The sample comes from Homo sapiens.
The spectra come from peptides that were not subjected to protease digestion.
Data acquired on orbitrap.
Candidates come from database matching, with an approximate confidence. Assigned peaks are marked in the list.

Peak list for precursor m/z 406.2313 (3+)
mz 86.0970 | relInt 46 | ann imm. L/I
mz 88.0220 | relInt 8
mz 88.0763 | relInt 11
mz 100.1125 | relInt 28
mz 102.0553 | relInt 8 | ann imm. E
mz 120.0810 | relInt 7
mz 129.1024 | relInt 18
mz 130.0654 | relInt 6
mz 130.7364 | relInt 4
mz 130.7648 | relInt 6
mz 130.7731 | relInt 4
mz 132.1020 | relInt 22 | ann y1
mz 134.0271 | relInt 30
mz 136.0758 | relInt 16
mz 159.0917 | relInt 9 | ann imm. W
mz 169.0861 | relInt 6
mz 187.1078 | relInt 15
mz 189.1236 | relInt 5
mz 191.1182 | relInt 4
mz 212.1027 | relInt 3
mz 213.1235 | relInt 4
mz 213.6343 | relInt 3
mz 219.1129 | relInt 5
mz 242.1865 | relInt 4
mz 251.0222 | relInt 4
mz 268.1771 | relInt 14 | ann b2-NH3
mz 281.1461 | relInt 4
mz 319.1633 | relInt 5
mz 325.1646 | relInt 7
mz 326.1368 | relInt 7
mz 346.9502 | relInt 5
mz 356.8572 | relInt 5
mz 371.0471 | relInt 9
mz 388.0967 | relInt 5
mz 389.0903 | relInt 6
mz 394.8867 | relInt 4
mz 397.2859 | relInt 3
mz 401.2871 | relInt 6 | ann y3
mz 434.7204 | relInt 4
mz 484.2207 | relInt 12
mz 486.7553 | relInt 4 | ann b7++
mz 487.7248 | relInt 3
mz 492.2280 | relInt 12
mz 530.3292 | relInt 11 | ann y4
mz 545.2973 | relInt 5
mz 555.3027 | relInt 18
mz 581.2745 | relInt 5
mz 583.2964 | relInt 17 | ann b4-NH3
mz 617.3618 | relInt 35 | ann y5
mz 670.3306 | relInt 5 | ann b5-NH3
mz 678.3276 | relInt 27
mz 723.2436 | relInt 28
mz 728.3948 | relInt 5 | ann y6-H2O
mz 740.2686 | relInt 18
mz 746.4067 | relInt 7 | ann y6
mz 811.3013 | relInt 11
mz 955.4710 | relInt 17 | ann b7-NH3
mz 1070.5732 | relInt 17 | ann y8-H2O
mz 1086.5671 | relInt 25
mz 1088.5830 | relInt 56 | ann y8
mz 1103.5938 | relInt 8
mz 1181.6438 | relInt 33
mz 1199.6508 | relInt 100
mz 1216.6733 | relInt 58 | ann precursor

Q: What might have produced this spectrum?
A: {"KRWESERIL": "99%"}

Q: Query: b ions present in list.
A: b7.

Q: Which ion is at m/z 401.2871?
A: The peak at m/z 401.2871 is the ion y3, which here means the last 3 residues (RIL), charge 1+.